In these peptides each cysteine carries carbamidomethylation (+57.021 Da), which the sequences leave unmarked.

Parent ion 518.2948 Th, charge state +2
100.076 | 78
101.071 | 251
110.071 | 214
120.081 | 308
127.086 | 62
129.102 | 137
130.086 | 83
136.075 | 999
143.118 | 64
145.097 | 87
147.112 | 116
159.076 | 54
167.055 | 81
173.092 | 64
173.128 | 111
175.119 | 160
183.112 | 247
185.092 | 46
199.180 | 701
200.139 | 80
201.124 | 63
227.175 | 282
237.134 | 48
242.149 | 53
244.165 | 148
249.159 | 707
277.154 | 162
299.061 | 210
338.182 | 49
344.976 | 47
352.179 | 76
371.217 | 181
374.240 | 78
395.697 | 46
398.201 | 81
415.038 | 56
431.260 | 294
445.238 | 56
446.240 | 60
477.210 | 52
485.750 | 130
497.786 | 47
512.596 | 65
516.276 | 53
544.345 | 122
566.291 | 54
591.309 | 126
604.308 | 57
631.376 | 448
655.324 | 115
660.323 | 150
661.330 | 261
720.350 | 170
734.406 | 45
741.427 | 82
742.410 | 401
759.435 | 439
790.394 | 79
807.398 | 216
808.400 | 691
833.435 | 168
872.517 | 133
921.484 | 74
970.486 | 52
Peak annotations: imm. Q (101.071), y1-18 (129.102), y1-17 (130.086), imm. Y (136.075), y1 (147.112), a2 (249.159), b2 (277.154), y8-18(2+) (371.217), y4 (374.240), y5 (431.260), y6 (544.345), y7 (631.376), y8-18 (741.427), y8-17 (742.410), y8 (759.435), y9 (872.517)
What it could be: {"YLQSIGGGLK": "99%"}
Chemical formula: C47H78N12O14
Precursor error: -1.0 ppm
Matched intensity: 43%
Bonds covered: 7 of 9
Organism: Marchantia polymorpha
Observed mass: 1034.575 Da
Stretches of unproven order: G7-L9

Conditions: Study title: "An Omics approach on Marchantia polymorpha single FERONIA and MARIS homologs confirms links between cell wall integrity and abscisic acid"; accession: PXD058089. Source organism: Marchantia polymorpha. Experimental condition: run type: fraction series; material: thallus with rhizoids; pooled conditions: Tak-1, Tak-2, Mpfer-1, Mpmri-1; extract: strong cation exchange fractionation; fraction: SCX fraction 6. Peptides were generated by digestion with trypsin. These are HCD spectra acquired on Q Exactive Plus.